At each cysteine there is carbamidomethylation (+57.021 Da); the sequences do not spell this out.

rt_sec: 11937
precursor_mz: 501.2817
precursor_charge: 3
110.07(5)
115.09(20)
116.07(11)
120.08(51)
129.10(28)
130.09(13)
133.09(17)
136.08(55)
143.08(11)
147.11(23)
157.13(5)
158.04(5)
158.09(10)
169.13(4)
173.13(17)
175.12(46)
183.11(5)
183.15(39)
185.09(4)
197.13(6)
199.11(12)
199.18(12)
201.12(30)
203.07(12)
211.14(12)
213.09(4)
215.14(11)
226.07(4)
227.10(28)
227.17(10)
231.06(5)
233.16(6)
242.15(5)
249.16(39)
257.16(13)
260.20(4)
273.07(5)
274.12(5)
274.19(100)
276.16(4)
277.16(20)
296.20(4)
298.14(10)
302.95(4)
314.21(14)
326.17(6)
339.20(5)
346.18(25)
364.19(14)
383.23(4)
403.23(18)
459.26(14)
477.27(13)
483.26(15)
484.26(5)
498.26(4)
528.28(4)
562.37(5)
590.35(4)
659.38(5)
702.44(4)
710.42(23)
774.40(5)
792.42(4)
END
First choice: LYSLLSDPIPEVR (firm)
Mods: none
Theoretical neutral mass: 1500.8188 Da
Precursor error: +3.0 ppm
Share of listed intensity explained: 67%
Source protein: Regulatory-associated protein of mTOR (RPTOR, Q8N122)
Position in protein: 604-616
Neutral mass: 1500.823 Da
Explained peaks:
136.08,immonium Y
158.09,y1-NH3
173.13,internal SL-CO
175.12,y1
183.11,internal SL-H2O
183.15,internal PI-CO
185.09,internal DP-CO
199.11,internal PE-CO
199.18,internal LL-CO
201.12,internal SL
203.07,internal SD
211.14,internal PI
213.09,internal DP
227.10,internal PE
227.17,internal LL
249.16,a2
257.16,y2-NH3
274.19,y2
277.16,b2
296.20,internal SLL-H2O
314.21,internal SLL
326.17,internal DPI
346.18,b3-H2O
364.19,b3
403.23,y3
459.26,b4-H2O
477.27,b4
590.35,b5
659.38,b6-H2O
710.42,y6
774.40,b7-H2O
792.42,b7

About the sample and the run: Material from Homo sapiens was analysed. Recorded for this sample: material: cell line; strain: CAOV3. The sample was digested using trypsin. Fragmented by HCD.